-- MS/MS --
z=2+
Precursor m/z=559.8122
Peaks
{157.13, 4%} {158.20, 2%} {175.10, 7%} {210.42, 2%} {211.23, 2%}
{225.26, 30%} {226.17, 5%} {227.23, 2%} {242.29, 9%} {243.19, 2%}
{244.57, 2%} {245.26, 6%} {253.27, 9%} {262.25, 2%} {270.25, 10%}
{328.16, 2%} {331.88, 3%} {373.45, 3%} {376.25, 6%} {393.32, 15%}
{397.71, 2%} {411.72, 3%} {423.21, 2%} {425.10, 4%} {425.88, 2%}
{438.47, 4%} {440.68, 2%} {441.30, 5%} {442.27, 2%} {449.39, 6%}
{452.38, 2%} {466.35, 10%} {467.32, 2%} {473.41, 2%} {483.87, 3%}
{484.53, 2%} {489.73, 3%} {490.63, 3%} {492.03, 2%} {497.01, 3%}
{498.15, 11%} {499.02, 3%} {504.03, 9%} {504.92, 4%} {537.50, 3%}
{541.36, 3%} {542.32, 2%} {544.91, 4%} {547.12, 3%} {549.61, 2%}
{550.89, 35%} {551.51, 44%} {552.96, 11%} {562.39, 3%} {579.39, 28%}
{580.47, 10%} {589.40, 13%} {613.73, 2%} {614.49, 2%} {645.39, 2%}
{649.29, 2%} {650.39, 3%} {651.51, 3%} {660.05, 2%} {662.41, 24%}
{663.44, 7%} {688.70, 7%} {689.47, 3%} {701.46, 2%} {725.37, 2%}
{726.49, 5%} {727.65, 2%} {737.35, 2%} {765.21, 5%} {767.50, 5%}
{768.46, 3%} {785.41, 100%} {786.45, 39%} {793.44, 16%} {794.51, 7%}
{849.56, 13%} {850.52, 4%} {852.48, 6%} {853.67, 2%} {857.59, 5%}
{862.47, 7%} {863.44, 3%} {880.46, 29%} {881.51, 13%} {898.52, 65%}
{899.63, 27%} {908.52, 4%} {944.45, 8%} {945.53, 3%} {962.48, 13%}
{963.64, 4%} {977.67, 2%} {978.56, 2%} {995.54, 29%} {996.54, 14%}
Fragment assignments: 175.10: y1+; 262.25: y2+; 393.32: y3+; 849.56: y7+; 962.48: y8+; 270.25: b2+; 466.35: b4+; 579.39: b5+; 726.49: b6+; 857.59: b7+; 157.13: y1-H2O+; 245.26: y2-NH3+; 376.25: y3-NH3+; 253.27: b2-NH3+; 449.39: b4-NH3+; 562.39: b5-NH3+; 242.29: a2+; 550.89: precursor-H2O++; 467.32: b4+ isotope; 580.47: b5+ isotope; 727.65: b6+ isotope; 850.52: y7+ isotope; 963.64: y8+ isotope
Peptide matches:
1) RIPVIM[Oxidation]MSR 98%
Modified residues: oxidation on M6
Molecular formula: C47H87N15O12S2
Calculated monoisotopic mass: 1117.6100 Da
Precursor error: -0.1 ppm
Intensity explained: 24%
Measured neutral mass: 1117.610 Da
Order not shown by the fragments: P3-V4

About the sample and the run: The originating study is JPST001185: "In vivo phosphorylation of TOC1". Source organism: Arabidopsis thaliana. The study maps in vivo phosphorylation sites of the Arabidopsis clock protein TOC1. A Myc-tagged N-terminal portion of TOC1, wild type or a mutant (S194A, S201A, T204A), was expressed in tobacco leaves, immunoprecipitated, separated by SDS-PAGE, and gel bands were analysed by mass spectrometry. The sample: material: leaf; extract: anti-Myc immunoprecipitate, SDS-PAGE gel band. Protease used: trypsin. Which instrument? LTQ Orbitrap. Fragment m/z values are accurate only to about 0.5.